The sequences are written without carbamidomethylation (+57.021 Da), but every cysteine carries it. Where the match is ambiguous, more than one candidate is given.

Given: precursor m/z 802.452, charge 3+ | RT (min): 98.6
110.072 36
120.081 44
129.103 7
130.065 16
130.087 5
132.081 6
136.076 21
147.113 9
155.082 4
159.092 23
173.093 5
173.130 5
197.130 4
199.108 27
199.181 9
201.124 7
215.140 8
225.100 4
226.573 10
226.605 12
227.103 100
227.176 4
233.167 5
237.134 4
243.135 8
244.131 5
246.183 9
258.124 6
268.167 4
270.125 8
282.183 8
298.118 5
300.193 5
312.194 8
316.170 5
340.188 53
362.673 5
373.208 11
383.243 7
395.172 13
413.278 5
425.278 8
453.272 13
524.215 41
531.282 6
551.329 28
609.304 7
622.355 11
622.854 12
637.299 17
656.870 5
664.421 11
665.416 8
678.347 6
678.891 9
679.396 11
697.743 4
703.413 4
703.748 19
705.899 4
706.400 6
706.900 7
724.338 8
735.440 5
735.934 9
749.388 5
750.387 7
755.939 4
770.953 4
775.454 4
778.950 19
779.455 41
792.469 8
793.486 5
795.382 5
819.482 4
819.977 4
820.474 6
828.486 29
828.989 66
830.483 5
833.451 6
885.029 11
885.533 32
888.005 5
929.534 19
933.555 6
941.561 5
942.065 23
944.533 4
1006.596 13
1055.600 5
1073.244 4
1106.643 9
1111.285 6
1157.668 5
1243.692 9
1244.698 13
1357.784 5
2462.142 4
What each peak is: y1 147.113, y2 246.183, y3 383.243, y5 551.329, y6 664.421, y7 792.469, y8 929.534, y11 1243.692, y11²⁺ 622.355, y12²⁺ 678.891, y13²⁺ 735.440, y14²⁺ 778.950, y15²⁺ 828.486, y16²⁺ 885.029, y17²⁺ 941.561, y19³⁺ 703.413, b2 298.118, b3 395.172, b4 524.215, b5 637.299, b6 750.387, y1-H2O 129.103, y1-NH3 130.087, y7-NH3 775.454, y15-H2O²⁺ 819.482, y15-NH3²⁺ 819.977, a2 270.125, a5 609.304, internal-LPA 282.183, internal-IVS 300.193, internal-PEL 340.188, internal-LIVS 413.278, internal-PELI 453.272, immonium H 110.072, immonium W 159.092, y11²⁺ 13C 622.854, y12²⁺ 13C 679.396, y15-NH3²⁺ 13C 820.474, y11 13C 1244.698
Match: (-17.03)-QWPELIVSLLSNIHQLPAHVK
Posterior probability: 99%
Alternatives: none in contention
Elemental formula: C113H177N29O29
Theoretical neutral mass: 2404.3267 Da
Share of listed intensity explained: 42%
Bonds covered: 16 of 20
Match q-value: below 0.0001
Observed mass: 2404.334 Da
Residues the ladder does not order: Q1-W2, S11-I13, P17-A18

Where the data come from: The analysed material came from Arabidopsis thaliana. Proteolytic enzyme: trypsin. Tandem mass spectra were obtained on Orbitrap Exploris 240 by means of HCD fragmentation.